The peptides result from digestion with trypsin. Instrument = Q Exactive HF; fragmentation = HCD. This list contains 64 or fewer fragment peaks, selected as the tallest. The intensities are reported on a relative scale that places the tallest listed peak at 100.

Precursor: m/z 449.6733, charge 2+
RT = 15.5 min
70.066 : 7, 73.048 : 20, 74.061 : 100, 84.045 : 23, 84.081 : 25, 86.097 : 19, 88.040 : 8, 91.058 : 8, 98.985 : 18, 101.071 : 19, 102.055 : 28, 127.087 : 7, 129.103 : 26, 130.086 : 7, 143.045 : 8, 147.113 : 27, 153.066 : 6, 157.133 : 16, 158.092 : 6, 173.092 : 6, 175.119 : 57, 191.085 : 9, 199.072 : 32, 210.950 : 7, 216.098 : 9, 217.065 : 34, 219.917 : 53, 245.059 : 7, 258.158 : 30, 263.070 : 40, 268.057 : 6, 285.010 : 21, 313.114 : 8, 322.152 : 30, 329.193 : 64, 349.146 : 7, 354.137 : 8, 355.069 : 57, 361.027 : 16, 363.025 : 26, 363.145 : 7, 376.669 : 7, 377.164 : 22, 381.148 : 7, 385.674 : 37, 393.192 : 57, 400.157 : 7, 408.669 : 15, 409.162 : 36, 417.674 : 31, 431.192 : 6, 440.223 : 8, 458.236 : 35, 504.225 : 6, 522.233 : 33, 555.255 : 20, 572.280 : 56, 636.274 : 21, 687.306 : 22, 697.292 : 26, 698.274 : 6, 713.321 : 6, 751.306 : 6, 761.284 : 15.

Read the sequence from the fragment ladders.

Precursor: m/z 449.6733; charge: 2+; neutral mass: 897.332 Da.

y ions, from the C-terminus, starting at water plus a proton (19.018):
y1 175.119: +156.101 = R
y2 322.152: +147.033 = M(+15.99)
y3 393.192: +71.040 = A
y4 522.233: +129.041 = E
y5 636.274: +114.041 = N
y6 751.306: +115.032 = D
How far from the last y ion to MH+? 147.03 = M(+15.99)

M[Oxidation]DNEAM[Oxidation]R matches; calculated mass 897.332 Da.

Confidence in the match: 0.99
Interpreted peaks:
ion	m/z
imm. E-H2O	84.05
imm. D	88.04
imm. E	102.06
y1-NH3	158.09
y1	175.12
b2-CH4SO	199.07
b2-H2O	245.06
y2-CH4SO	258.16
b2	263.07
b3-CH4SO	313.11
y2	322.15
y3-CH4SO	329.19
y3	393.19
parent-CH4SO^2+	417.67
y4-CH4SO	458.24
y4-H2O	504.23
y4	522.23
y5-CH4SO	572.28
y5	636.27
y6-CH4SO	687.31
y6	751.31